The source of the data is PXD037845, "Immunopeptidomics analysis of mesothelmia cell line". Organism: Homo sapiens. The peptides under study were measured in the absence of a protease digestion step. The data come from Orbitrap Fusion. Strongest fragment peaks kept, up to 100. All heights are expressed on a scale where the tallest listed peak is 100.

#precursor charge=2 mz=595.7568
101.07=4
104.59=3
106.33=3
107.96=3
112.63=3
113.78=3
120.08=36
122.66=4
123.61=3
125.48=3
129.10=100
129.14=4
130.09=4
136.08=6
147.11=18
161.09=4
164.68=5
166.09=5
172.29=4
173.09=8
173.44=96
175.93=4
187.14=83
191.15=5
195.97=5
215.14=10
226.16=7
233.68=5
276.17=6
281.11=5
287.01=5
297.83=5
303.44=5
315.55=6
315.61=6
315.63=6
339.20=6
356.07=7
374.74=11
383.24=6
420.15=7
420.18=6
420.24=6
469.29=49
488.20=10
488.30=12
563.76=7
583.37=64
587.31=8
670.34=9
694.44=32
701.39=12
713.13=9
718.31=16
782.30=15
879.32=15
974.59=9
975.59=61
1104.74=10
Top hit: KEDDM[Oxidation]FKDF (0.90)
PTMs: oxidation on M5 | Calculated mass: 1189.4961 Da | Precursor mass error: +2.4 ppm | Matched intensity: 11% | Bond coverage: 4 of 8 | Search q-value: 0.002 | Observed mass: 1189.499 Da | Order not shown by the fragments: K1-D4, M5-F6
Marked peaks: 120.08 imm(F); 718.31 b6-64; 782.30 b6; 488.20 b4; 563.76 precursor-64(2+); 281.11 y2; 166.09 y1